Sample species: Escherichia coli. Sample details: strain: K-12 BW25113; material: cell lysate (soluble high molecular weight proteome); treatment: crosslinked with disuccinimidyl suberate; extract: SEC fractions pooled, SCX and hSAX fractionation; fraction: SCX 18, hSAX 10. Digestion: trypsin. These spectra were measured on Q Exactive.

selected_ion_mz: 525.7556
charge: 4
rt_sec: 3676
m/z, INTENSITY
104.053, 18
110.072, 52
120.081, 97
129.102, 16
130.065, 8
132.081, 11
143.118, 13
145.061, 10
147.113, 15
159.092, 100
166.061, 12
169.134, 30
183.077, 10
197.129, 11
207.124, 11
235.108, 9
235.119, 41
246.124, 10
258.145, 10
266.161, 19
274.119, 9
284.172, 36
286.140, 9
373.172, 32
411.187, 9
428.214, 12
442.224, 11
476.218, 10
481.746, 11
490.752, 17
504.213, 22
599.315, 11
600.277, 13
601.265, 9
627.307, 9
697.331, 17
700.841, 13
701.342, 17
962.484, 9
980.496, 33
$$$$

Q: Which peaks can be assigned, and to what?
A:
mz,ion
104.053,immonium M
110.072,immonium H
120.081,immonium F
129.102,y1-H2O
145.061,b2
147.113,y1
159.092,immonium W
169.134,int(PV-CO)
197.129,int(PV)
207.124,int(PH-CO)
235.108,int(FS)
235.119,int(PH)
246.124,int(SW-CO)
258.145,b3
266.161,y2-H2O
274.119,int(SW)
284.172,y2
286.140,int(GID)
373.172,b4
442.224,y7²⁺
476.218,a5
481.746,y8-H2O²⁺
490.752,y8²⁺
504.213,b5
599.315,y5
601.265,b6
627.307,y10²⁺
697.331,int(PHFSLD)
700.841,y11²⁺
701.342,y11²⁺ iso1
962.484,y8-H2O
980.496,y8

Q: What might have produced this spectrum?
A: SGIDMPVFSWPHFSLDHK
Reliability: high, 99%

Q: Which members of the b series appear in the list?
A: b2, b3, b4, b5 and b6.

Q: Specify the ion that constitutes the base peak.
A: m/z 159.092 is labelled immonium W, which refers to the immonium ion of tryptophan.